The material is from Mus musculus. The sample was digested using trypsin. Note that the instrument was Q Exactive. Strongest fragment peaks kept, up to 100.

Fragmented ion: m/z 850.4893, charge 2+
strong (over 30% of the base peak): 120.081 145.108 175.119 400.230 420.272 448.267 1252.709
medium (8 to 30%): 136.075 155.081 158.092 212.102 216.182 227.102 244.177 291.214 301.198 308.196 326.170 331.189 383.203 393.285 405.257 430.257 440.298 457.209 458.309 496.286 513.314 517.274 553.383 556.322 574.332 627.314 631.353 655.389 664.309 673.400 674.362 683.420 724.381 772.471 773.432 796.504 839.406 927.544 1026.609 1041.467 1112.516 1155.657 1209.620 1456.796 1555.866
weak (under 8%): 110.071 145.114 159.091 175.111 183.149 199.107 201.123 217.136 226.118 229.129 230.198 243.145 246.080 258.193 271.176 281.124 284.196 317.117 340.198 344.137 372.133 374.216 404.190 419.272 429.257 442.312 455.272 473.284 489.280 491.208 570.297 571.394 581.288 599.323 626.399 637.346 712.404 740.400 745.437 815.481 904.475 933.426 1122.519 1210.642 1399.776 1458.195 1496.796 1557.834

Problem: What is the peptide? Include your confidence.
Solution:
#1 (itraq4)-VGFPEVMLGILPGAR (confidence 99%)

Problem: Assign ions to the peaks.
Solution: 420.272 -> a3, 1252.709 -> y12, 145.108 -> cleaved tag, 175.119 -> y1, 448.267 -> b3, 400.230 -> y4, 120.081 -> immonium F, 383.203 -> y4-NH3, 1456.796 -> y14, 227.102 -> internal-PE, 326.170 -> internal-PEV, 683.420 -> y7, 244.177 -> b1, 927.544 -> y9, 627.314 -> internal-PEVMLG, 796.504 -> y8, 1026.609 -> y10, 301.198 -> b2, 457.209 -> internal-PEVM, 1155.657 -> y11, 216.182 -> a1, 513.314 -> y5, 674.362 -> b5, 496.286 -> y5-NH3, 155.081 -> internal-PG, 158.092 -> y1-NH3, 773.432 -> b6, 430.257 -> b3-H2O, 226.118 -> internal-PGA, 199.107 -> internal-PE-CO, 284.196 -> internal-LGI, 1399.776 -> y13, 229.129 -> y2-NH3, 904.475 -> b7, 626.399 -> y6, 745.437 -> a6, 570.297 -> internal-PEVML

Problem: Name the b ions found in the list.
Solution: b1, b2, b3, b5, b6 and b7.